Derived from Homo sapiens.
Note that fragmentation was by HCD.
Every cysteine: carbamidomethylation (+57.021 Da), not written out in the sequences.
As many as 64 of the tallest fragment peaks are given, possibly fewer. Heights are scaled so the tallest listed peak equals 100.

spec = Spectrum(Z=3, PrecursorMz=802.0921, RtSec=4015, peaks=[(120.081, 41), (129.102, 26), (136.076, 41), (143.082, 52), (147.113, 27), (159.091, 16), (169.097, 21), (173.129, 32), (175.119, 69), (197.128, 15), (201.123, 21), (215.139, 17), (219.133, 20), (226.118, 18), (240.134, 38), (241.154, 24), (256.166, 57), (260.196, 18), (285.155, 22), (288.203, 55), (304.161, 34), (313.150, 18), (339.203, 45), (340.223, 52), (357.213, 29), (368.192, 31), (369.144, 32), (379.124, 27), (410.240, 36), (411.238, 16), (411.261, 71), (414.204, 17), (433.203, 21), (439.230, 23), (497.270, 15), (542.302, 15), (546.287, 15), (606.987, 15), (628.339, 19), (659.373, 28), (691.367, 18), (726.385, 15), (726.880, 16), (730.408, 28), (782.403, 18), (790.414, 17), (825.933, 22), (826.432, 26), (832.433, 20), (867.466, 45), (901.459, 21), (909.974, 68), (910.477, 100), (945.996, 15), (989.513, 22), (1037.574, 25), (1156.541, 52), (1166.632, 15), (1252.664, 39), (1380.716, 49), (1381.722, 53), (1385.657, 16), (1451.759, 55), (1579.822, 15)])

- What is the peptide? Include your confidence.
  1. [Carbamyl]-VLTASAPAAQAGASQGLHALLEER [99%]

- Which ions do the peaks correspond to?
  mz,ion
143.08,b1
169.10,internal AP
175.12,y1
197.13,internal LT-18
215.14,internal LT
240.13,internal APA
256.17,b2
304.16,y2
339.20,b3-18
357.21,b3
368.19,internal PAAQ
410.24,b4-18
433.20,y3
439.23,internal PAAQA
497.27,b5-18
546.29,y4
659.37,y5
726.39,y14^2
726.88,y14^2 isotope
730.41,y6
790.41,y15^2
825.93,y16^2
826.43,y16^2 isotope
867.47,y7
901.46,y18-17^2
909.97,y18^2
910.48,y18^2 isotope
1037.57,y9
1252.66,y11
1380.72,y13
1381.72,y13 isotope
1451.76,y14
1579.82,y15

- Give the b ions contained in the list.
  b1, b2 and b3.

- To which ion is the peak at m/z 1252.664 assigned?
  m/z 1252.664 is identified as y11, representing the last 11 residues (SQGLHALLEER), charge 1+.

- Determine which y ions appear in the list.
  y1, y2, y3, y4, y5, y6, y7, y9, y11, y13, y14, y15, y16 and y18.

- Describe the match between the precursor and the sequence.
  The calculated m/z is 802.0908, so the error is +1.6 ppm.